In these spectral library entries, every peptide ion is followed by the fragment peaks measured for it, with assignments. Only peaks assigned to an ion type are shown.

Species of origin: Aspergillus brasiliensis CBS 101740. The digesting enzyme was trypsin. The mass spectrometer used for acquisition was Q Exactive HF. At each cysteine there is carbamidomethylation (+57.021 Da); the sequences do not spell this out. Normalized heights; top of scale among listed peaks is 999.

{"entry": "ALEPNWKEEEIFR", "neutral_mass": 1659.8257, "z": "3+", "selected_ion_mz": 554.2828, "mz_array": [120.081, 157.133, 159.091, 175.118, 184.108, 185.128, 212.103, 215.138, 243.133, 273.134, 301.130, 314.171, 315.183, 322.186, 398.182, 435.267, 449.891, 475.752, 564.313, 568.791, 625.809, 665.822, 674.337, 693.355, 729.853, 804.386, 822.396, 950.493, 1136.577, 1250.615], "intensity_array": [70, 999, 143, 184, 61, 459, 290, 67, 73, 95, 31, 48, 38, 122, 70, 107, 96, 47, 99, 107, 121, 59, 417, 186, 347, 68, 623, 357, 235, 119], "assignment": ["imm F", "a2+", "imm W", "y1+", "internal PN-CO", "b2+", "internal PN", "internal LE-CO", "internal LE", "internal NW-CO", "internal NW", "b3+", "internal WK", "y2+", "internal PNW", "y3+", "y10+++", "y7++", "y4+", "y8++", "y9++", "y10-NH3++", "y10++", "y5+", "y11-H2O++", "y6-H2O+", "y6+", "y7+", "y8+", "y9+"]}
Probability correct: 0.99